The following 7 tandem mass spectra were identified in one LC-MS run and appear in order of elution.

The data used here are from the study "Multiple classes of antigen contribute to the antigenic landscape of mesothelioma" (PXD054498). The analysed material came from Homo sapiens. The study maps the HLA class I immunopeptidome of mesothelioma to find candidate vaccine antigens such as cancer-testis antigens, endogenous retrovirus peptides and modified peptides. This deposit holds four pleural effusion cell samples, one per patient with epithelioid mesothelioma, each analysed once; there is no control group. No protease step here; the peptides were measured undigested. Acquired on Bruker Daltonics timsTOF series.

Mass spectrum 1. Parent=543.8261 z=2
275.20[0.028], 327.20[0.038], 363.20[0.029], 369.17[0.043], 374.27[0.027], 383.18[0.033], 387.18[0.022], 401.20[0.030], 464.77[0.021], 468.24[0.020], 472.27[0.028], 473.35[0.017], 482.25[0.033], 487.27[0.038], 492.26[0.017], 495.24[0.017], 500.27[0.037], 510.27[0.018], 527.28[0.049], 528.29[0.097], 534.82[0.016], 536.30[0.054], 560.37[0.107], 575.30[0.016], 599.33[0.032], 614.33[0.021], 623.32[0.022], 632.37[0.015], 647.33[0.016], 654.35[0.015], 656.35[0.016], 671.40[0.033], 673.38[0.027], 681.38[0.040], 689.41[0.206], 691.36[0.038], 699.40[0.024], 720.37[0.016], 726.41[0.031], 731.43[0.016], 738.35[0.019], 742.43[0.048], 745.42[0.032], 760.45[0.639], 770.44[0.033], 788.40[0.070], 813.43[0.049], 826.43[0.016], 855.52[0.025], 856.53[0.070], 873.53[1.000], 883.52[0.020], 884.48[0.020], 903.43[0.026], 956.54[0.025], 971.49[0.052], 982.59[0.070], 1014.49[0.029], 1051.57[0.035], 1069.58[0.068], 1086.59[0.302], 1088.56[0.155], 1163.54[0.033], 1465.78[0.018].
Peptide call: NVIAESVVKK
Estimated probability: 99%
Chemical formula: C48H87N13O15
Calculated mass: 1085.6445 Da
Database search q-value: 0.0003
Protein match: Polyphosphoinositide phosphatase (FIG4, Q92562)
Location: 434-443
Matched peaks: {"y2": 275.20, "b3": 327.20, "y3": 374.27, "int. AESV": 387.18, "int. IAES": 401.20, "y4": 473.35, "b5-NH3": 510.27, "b5": 527.28, "precursor-H2O++": 534.82, "y5": 560.37, "b6": 614.33, "y6-H2O": 671.40, "y6": 689.41, "y7-H2O": 742.43, "y7": 760.45, "y8-H2O": 855.52, "y8-NH3": 856.53, "y8": 873.53}

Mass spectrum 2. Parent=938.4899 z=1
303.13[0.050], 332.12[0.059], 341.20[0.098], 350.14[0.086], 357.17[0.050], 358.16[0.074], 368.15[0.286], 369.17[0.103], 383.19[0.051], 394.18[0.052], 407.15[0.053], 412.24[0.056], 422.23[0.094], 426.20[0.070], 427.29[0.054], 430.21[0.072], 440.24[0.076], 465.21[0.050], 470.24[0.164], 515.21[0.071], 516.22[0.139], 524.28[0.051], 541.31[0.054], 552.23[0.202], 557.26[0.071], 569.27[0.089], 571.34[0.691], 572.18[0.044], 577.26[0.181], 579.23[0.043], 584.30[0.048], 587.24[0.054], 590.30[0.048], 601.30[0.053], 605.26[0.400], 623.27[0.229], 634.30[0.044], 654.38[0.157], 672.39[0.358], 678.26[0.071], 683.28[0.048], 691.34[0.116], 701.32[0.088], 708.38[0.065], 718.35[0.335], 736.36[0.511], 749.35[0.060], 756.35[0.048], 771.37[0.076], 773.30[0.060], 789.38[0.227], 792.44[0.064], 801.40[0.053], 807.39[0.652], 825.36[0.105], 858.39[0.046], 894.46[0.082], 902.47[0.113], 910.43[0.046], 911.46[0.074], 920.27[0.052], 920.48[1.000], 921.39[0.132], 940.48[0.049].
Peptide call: EHTPSALAI
Estimated probability: 99%
Chemical formula: C41H67N11O14
Calculated mass: 937.4869 Da
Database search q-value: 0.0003
Protein match: Fructose-bisphosphate aldolase A (ALDOA, P04075)
Location: 156-164
Matched peaks: {"int. TPSA": 357.17, "b3": 368.15, "int. PSALA": 440.24, "b5": 552.23, "y6": 571.34, "b6-H2O": 605.26, "b6": 623.27, "y7-H2O": 654.38, "y7": 672.39, "b7-H2O": 718.35, "b7": 736.36, "b8-H2O": 789.38, "b8": 807.39, "precursor-H2O": 920.48}

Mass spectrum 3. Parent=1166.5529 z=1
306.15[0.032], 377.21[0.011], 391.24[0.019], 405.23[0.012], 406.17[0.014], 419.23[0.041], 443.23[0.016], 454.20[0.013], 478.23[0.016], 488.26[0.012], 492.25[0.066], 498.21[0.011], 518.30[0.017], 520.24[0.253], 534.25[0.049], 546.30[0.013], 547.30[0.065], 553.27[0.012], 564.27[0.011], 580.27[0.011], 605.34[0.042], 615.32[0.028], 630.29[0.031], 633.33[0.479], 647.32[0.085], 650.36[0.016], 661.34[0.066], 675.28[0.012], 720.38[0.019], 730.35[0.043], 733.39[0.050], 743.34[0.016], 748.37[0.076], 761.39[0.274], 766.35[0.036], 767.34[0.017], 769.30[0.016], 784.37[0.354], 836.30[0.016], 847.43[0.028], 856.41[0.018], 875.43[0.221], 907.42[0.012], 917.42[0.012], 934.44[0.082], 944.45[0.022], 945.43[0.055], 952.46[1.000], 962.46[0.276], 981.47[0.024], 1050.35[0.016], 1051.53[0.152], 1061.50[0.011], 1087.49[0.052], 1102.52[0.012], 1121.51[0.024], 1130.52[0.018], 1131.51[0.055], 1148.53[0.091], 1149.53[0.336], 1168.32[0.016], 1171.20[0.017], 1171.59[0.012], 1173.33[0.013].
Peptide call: DVPAHLQNSW
Estimated probability: 99%
Chemical formula: C52H75N15O16
Calculated mass: 1165.5516 Da
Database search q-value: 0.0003
Protein match: PAT complex subunit CCDC47 (CCDC47, Q96A33)
Location: 124-133
Matched peaks: {"int. VPAH": 405.23, "y3": 406.17, "int. PAHL": 419.23, "a5": 492.25, "b5": 520.24, "int. PAHLQ": 547.30, "a6": 605.34, "b6-H2O": 615.32, "y5-NH3": 630.29, "b6": 633.33, "y5": 647.32, "int. PAHLQN": 661.34, "a7": 733.39, "b7": 761.39, "y6-H2O": 766.35, "y6-NH3": 767.34, "y6": 784.37, "a8": 847.43, "b8": 875.43, "y8-H2O": 934.44, "b9-H2O": 944.45, "b9-NH3": 945.43, "y8": 952.46, "b9": 962.46, "y9": 1051.53, "precursor-H2O": 1148.53, "precursor-NH3": 1149.53}

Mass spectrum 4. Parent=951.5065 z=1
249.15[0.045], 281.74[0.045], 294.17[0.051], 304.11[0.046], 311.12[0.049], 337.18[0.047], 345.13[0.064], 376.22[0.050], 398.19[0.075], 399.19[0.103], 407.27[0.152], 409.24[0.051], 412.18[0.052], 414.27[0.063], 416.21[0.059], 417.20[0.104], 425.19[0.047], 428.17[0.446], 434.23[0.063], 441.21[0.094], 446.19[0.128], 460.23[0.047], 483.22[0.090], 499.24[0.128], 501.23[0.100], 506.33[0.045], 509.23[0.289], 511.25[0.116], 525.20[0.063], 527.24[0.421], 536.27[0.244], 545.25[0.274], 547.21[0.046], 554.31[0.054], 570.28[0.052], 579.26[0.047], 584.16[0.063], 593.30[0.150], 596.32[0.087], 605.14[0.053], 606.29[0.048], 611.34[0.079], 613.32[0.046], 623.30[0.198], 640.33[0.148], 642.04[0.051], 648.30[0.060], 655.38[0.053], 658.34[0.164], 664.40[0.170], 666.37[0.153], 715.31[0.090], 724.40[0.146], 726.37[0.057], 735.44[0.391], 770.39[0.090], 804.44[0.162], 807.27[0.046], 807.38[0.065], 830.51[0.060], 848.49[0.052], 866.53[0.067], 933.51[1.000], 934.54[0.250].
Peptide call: SEAGTVLKF
Estimated probability: 99%
Chemical formula: C43H70N10O14
Calculated mass: 950.5073 Da
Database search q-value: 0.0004
Protein match: Semaphorin-6B (SEMA6B, Q9H3T3)
Location: 449-457
Matched peaks: {"y2": 294.17, "b4": 345.13, "y3": 407.27, "b5-H2O": 428.17, "b5": 446.19, "y4": 506.33, "b6-H2O": 527.24, "b6": 545.25, "b7-H2O": 640.33, "b7": 658.34, "y6": 664.40, "y7": 735.44, "precursor-H2O": 933.51}

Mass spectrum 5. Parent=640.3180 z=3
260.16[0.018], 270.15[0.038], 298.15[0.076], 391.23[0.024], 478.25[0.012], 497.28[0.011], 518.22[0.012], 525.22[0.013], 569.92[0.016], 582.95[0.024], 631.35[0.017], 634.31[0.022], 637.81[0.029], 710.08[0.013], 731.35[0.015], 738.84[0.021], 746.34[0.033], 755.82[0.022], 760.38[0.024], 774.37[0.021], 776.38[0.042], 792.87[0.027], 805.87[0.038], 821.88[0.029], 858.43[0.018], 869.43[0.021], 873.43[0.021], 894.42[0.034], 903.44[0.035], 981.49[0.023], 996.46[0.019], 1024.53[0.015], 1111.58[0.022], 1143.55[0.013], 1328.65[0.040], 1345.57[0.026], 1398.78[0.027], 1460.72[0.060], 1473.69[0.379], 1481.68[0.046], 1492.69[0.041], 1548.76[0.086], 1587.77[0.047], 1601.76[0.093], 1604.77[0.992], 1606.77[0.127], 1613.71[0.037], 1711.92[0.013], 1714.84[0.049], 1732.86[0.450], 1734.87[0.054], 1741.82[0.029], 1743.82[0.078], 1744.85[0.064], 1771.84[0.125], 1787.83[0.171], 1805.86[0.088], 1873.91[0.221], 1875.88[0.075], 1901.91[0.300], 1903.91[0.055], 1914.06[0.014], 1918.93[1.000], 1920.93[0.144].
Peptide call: WKGSWYSMRKMSMKI
Estimated probability: 99%
Chemical formula: C87H135N23O20S3
Calculated mass: 1917.9416 Da
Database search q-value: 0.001
Protein match: Fibrinogen beta chain (FGB, P02675)
Location: 470-484
Matched peaks: {"b2-NH3": 298.15, "y3": 391.23, "y4": 478.25, "precursor-H2O+++": 634.31, "y10++": 637.81, "y12++": 774.37, "b13-NH3++": 821.88, "y14-NH3++": 858.43, "b14++": 894.42, "y8": 1024.53, "y9": 1111.58, "y11": 1460.72, "y13-NH3": 1587.77, "y13": 1604.77, "y14-H2O": 1714.84, "y14": 1732.86, "b14": 1787.83, "precursor": 1918.93}

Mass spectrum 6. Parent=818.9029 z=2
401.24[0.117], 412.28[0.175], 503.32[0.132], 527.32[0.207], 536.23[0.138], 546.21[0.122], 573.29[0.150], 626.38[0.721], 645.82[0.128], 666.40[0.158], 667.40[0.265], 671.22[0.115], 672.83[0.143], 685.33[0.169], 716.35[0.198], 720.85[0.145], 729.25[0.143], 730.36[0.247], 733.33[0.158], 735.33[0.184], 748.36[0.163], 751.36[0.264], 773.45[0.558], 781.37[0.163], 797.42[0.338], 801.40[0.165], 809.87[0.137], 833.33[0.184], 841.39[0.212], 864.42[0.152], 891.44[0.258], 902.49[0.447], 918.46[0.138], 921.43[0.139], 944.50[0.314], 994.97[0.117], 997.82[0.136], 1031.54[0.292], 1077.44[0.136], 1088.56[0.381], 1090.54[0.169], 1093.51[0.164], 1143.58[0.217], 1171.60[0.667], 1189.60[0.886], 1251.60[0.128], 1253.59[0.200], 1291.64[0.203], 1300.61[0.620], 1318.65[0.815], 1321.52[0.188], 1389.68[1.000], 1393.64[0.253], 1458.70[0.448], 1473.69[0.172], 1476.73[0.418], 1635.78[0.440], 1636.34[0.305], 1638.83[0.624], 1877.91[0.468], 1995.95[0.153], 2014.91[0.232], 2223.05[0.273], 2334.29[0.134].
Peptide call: KAVLDVFEEGTEASAA
Estimated probability: 99%
Chemical formula: C71H113N17O27
Calculated mass: 1635.7992 Da
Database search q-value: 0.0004
Protein match: Alpha-1-antichymotrypsin (SERPINA3, P01011)
Location: 360-375
Matched peaks: {"b4": 412.28, "b5": 527.32, "b6": 626.38, "b14-NH3++": 730.36, "b7": 773.45, "b8": 902.49, "b9": 1031.54, "b10": 1088.56, "b11-H2O": 1171.60, "b11": 1189.60, "b12-H2O": 1300.61, "b12": 1318.65, "b13": 1389.68, "b14-H2O": 1458.70, "b14": 1476.73}

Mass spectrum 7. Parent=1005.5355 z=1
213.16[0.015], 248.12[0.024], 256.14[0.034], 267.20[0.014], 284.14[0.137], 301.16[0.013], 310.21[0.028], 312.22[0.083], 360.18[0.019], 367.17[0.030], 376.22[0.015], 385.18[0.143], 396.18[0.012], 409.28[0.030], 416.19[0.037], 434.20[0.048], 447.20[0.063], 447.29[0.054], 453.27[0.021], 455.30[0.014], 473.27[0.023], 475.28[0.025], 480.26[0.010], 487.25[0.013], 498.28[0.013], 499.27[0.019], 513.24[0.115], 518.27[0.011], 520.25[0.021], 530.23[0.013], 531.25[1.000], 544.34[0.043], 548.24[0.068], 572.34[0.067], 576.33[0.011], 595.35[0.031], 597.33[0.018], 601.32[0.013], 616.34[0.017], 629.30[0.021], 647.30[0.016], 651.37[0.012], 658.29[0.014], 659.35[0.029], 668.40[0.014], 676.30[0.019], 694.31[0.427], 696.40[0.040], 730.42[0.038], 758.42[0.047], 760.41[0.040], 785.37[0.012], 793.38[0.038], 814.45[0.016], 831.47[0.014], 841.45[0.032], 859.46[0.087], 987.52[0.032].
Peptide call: LVVYPWTQ
Estimated probability: 99%
Chemical formula: C50H72N10O12
Calculated mass: 1004.5331 Da
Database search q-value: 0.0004
Matched peaks: {"b2": 213.16, "y2": 248.12, "int. PW-CO": 256.14, "int. PW": 284.14, "b3": 312.22, "int. VYP": 360.18, "int. PWT-H2O": 367.17, "int. PWT": 385.18, "y3-H2O": 416.19, "y3": 434.20, "int. YPW": 447.20, "a4": 447.29, "b4": 475.28, "y4-H2O": 513.24, "y4": 531.25, "a5": 544.34, "int. YPWT": 548.24, "b5": 572.34, "y5-H2O": 676.30, "y5": 694.31, "a6": 730.42, "b6": 758.42, "y6": 793.38, "a7": 831.47, "b7-H2O": 841.45, "b7": 859.46, "precursor-H2O": 987.52}